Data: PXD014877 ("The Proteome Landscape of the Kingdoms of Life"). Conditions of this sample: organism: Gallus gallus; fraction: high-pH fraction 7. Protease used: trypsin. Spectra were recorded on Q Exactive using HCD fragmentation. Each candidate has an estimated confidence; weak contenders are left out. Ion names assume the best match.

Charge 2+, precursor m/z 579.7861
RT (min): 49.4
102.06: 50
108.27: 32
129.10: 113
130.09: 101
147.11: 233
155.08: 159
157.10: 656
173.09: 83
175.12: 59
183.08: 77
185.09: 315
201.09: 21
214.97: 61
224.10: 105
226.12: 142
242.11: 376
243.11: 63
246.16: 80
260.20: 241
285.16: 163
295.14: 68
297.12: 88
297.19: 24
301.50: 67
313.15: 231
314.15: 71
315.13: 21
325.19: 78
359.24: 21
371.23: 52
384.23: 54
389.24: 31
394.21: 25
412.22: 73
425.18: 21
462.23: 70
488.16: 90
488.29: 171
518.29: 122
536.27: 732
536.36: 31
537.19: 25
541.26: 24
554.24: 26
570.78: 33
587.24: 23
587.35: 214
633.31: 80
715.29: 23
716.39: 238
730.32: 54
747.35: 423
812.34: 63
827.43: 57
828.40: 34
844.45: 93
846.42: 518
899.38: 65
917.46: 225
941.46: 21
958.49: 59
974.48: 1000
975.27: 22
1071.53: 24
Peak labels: 147.11 is y1 +K, 260.20 is y2 +L, 389.24 is y3 +E, 518.29 is y4 +E, 633.31 is y5 +D, 747.35 is y6 +N, 846.42 is y7 +V, 917.46 is y8 +A, 974.48 is y9 +G, 1071.53 is y10 +P, 536.27 is y10²⁺, 185.09 is b2 +SP, 242.11 is b3 +G, 313.15 is b4 +A, 412.22 is b5 +V, 899.38 is b9, 129.10 is y1-H2O, 130.09 is y1-NH3, 371.23 is y3-H2O, 730.32 is y6-NH3, 224.10 is b3-H2O, 295.14 is b4-H2O, 394.21 is b5-H2O, 157.10 is a2, 285.16 is a4, 384.23 is a5, 570.78 is precursor-H2O²⁺, 155.08 is int PG, 226.12 is int PGA, 325.19 is int PGAV, 488.16 is int NDEE, 102.06 is imm E
Proposed peptides: {"SPGAVNDEELK": "high, 99%"}
Modified residues: none
Elemental formula: C48H79N13O20
Theoretical neutral mass: 1157.5564 Da
Intensity explained: 77%
Source protein: Coiled-coil-helix-coiled-coil-helix domain containing 3 (CHCHD3, A0A8V0XGC0)
Position in protein: 52-62
Protein's organism: Gallus gallus
Neutral mass: 1157.558 Da
Stretches of unproven order: none
Looks chimeric with: EANQEVEIAR (2+, m/z 579.79): 175.12 is y1, 201.09 is b2, 246.16 is y2, 315.13 is b3, 359.24 is y3, 488.29 is y4, 587.35 is y5, 716.39 is y6, 844.45 is y7, 958.49 is y8